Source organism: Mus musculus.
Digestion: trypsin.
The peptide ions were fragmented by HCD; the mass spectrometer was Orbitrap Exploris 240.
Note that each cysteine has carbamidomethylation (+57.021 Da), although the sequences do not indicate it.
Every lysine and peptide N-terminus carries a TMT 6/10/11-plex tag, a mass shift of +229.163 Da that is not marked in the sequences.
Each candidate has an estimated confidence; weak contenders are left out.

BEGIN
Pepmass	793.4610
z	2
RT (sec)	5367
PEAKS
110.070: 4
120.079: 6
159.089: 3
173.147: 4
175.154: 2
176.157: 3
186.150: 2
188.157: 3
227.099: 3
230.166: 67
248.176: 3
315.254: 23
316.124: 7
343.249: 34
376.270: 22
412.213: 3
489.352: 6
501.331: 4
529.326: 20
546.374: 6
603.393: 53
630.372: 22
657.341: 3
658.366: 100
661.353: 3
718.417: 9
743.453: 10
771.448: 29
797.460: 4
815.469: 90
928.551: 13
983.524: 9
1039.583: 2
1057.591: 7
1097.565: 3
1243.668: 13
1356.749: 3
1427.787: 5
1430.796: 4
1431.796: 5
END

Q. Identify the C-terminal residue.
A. K = lysine.

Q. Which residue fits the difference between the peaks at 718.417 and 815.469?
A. A residue mass of 97.053, that of proline (P), matches the observed gap of 97.052.

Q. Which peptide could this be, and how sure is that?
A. IWEIPDGGLK
Reliability: 0.99

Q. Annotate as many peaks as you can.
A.
* 376.270 = y1
* 489.352 = y2
* 546.374 = y3
* 603.393 = y4
* 718.417 = y5
* 815.469 = y6
* 928.551 = y7
* 1057.591 = y8
* 1243.668 = y9
* 343.249 = b1
* 529.326 = b2
* 658.366 = b3
* 771.448 = b4
* 983.524 = b6
* 1097.565 = b8
* 797.460 = y6-H2O
* 1039.583 = y8-H2O
* 315.254 = a1
* 501.331 = a2
* 630.372 = a3
* 743.453 = a4
* 316.124 = internal WE
* 159.089 = imm W
* 230.166 = cleaved tag

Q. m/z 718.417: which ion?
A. The identity of the m/z 718.417 peak is y5: the last 5 residues (DGGLK), charge 1+.

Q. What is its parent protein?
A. Coronin-2B (Coro2b, Q8BH44), residues 114 to 123.